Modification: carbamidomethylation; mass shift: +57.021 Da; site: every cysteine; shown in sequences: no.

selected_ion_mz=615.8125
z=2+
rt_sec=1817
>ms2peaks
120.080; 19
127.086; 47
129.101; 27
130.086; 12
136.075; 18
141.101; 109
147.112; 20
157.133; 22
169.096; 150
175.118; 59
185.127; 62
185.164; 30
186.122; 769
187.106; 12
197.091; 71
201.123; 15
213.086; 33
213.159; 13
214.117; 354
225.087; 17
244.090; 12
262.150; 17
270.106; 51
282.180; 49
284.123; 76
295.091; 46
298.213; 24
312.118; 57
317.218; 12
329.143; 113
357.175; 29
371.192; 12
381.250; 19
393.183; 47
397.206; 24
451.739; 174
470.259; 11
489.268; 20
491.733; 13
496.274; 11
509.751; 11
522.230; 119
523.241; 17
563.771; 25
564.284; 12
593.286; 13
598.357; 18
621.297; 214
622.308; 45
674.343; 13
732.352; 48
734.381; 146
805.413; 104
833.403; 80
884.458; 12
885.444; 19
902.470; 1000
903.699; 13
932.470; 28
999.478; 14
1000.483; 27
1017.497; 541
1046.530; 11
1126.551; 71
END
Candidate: NVDPALVEM[Oxidation]AR [0.55] or NVDPALVEMSR [0.30]
Another sequence also explains some of the peaks.
Ions assigned (top candidate): 902.470 (y8+), 186.122 (a2+), 1017.497 (y9+), 214.117 (b2+), 621.297 (y5+), 451.739 (y8++), 169.096 (internal PA), 734.381 (y6+), 522.230 (y4+), 329.143 (b3+), 141.101 (internal PA-CO), 805.413 (y7+), 284.123 (internal DPA), 197.091 (b2-NH3+), 185.127 (internal AL), 175.118 (y1+), 312.118 (b3-NH3+), 282.180 (internal PAL), 213.086 (internal DP), 185.164 (internal LV-CO), 397.206 (internal DPAL), 157.133 (internal AL-CO), 885.444 (y8-NH3+), 999.478 (y9-H2O+), 593.286 (b6-NH3+), 213.159 (internal LV), 884.458 (y8-H2O+)

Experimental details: Protease: trypsin. Instrument: Orbitrap Exploris 480, HCD.